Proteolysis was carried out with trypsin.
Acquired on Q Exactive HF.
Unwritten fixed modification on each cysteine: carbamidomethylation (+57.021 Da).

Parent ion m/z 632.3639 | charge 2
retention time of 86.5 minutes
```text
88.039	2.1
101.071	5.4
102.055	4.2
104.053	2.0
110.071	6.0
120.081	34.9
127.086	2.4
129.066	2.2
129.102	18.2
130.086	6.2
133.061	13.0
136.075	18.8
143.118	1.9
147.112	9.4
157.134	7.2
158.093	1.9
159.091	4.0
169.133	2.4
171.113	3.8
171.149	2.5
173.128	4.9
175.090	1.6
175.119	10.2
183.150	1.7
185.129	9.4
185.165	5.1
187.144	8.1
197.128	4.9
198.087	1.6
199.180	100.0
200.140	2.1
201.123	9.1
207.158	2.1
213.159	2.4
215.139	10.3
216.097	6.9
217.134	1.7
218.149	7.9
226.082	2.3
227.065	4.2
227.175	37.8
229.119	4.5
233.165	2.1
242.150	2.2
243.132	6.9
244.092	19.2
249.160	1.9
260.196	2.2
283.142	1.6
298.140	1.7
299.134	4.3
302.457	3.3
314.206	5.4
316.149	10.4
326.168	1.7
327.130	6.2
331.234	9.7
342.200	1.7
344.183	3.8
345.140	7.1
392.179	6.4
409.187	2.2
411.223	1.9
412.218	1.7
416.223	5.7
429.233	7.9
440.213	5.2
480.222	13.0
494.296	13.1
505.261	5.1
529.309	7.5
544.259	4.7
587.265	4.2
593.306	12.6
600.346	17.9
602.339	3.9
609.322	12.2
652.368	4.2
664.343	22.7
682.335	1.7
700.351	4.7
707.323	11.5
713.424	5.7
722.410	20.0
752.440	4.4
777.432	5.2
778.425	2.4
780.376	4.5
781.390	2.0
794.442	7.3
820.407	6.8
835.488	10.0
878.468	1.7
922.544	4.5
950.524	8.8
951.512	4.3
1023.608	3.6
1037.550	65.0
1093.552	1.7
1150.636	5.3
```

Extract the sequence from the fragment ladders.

Given a precursor m/z of 632.3639 and a charge of 2+, the neutral mass equals 1262.713 Da.

y series | from C-terminus | start H2O + H+ (19.018):
y1 147.112: +128.094 = K
y2 218.149: +71.037 = A
y3 331.234: +113.085 = L/I
y4 494.296: +163.062 = Y
y5 609.322: +115.026 = D
y6 722.410: +113.088 = L/I
y7 835.488: +113.078 = L/I
y8 950.524: +115.036 = D
y9 1037.550: +87.026 = S
y10 1150.636: +113.086 = L/I
Taking the last y ion from MH+ leaves 113.08 = L/I

b-ion series, N-terminus onward, starting at 1.007 (a proton):
b2 227.175: +226.168 = maybe L/I + L/I
b3 314.206: +87.031 = S
b4 429.233: +115.027 = D

Match = LLSDILDYIAK, mass (calc.) = 1262.712 Da. The masses do not tell L from I, so that choice is not read from the ladders.

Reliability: high
Fragment assignments: 88.039 (Imm-D), 129.102 (y1-H2O), 130.086 (y1-NH3), 136.075 (Imm-Y), 147.112 (y1), 157.134 (IA-CO internal), 185.129 (IA internal), 199.180 (a2), 200.140 (y2-H2O), 201.123 (y2-NH3), 218.149 (y2), 227.175 (b2), 229.119 (DI internal), 298.140 (LSD-H2O internal), 314.206 (b3), 316.149 (LSD internal), 331.234 (y3), 342.200 (DIL internal), 392.179 (LDY internal), 411.223 (b4-H2O), 429.233 (b4), 494.296 (y4), 505.261 (ILDY internal), 609.322 (y5), 722.410 (y6), 835.488 (y7), 950.524 (y8), 1037.550 (y9), 1150.636 (y10)
Likely interfering peptide: DQTIELVTNTLALAM(+15.99)SR (3+, m/z 631.33): 175.119 (y1), 244.092 (b2), 345.140 (b3), 409.187 (y3), 480.222 (y4), 587.265 (b5), 593.306 (y5), 664.343 (y6), 700.351 (b6), 777.432 (y7)